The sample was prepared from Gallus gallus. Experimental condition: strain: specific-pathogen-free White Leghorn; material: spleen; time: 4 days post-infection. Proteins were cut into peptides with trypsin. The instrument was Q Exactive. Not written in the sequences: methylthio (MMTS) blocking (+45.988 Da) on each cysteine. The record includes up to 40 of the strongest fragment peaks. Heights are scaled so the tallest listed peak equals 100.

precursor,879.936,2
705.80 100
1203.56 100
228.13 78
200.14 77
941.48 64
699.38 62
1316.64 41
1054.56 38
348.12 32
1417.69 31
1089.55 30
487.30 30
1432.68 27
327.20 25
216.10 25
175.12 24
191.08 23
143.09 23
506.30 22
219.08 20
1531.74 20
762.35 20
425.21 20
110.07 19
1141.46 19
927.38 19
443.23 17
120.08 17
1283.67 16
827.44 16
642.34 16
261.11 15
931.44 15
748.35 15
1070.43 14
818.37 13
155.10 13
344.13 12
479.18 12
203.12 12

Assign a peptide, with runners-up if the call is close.
NLNTLCINQPDQALR
Reliability: 99%

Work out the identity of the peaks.
1203.56 [y10], 228.13 [b2], 200.14 [a2], 941.48 [y8], 699.38 [y6], 1316.64 [y11], 1054.56 [y9], 1417.69 [y12], 487.30 [y4], 216.10 [int(NT)], 175.12 [y1], 1531.74 [y13], 443.23 [b4], 827.44 [y7]

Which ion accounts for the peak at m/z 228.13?
At m/z 228.13: b2, corresponding to the first 2 residues (NL), charge 1+.

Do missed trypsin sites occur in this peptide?
Missed sites: 0.

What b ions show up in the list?
b2 and b4.

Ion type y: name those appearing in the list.
y1, y4, y6, y7, y8, y9, y10, y11, y12 and y13.